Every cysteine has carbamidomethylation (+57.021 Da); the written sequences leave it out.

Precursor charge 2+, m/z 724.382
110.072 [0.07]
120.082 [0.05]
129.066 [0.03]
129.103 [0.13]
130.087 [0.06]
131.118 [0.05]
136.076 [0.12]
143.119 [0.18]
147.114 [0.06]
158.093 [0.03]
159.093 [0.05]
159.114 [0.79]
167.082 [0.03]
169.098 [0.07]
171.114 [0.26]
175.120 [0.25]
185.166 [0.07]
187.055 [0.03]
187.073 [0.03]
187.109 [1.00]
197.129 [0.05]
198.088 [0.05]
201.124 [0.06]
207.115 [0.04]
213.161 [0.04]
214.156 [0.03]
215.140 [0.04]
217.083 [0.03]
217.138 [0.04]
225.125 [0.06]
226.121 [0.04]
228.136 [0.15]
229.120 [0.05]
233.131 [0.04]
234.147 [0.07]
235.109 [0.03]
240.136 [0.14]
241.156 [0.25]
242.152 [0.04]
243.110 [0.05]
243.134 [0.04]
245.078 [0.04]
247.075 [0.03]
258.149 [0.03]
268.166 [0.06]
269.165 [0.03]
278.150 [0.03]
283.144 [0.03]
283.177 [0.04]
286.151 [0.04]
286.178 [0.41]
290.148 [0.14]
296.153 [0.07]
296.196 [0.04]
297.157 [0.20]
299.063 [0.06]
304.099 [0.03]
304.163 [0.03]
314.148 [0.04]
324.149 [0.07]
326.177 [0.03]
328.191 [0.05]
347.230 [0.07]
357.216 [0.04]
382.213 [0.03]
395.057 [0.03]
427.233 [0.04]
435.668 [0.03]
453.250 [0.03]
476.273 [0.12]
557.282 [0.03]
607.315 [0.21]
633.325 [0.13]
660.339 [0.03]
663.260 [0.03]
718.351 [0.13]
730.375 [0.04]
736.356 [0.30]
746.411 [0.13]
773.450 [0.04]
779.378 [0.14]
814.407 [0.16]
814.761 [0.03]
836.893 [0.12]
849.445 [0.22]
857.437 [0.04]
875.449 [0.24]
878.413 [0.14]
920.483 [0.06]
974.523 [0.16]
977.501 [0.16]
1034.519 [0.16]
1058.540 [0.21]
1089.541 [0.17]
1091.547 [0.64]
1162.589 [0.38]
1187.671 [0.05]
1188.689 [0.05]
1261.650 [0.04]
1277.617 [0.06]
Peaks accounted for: int AG 129.07, y1-H2O+ 129.10, y1-NH3+ 130.09, int VA-CO 143.12, y1+ 147.11, a2+ 159.11, b2-H2O+ 169.10, int VA 171.11, b2+ 187.11, int LS 201.12, int IE-CO 215.14, int IE-H2O 225.13, int VAG 228.14, y2+ 234.15, int GAI 242.15, int AGGG 243.11, int IE 243.13, b3-H2O+ 268.17, b3+ 286.18, y3+ 347.23, b4+ 357.22, b6-H2O+ 453.25, y4+ 476.27, y5+ 607.32, y6-H2O+ 718.35, y6+ 736.36, y7+ 849.45, y8+ 920.48, y9+ 977.50, y10+ 1034.52, y11+ 1091.55, y12+ 1162.59, y13+ 1261.65
Putative IDs:
1. SVVAGGGAIEMELSK (prob. 0.99)
Calculated mass: 1446.7388 Da | Source protein: T-complex protein 1 subunit eta (CCT7, Q99832) | Protein positions: 404-418 | Taxon: Homo sapiens | Neutral mass: 1446.749 Da | Residues the ladder does not order: S1-V2

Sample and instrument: Organism: Homo sapiens. Fragmentation was carried out by HCD.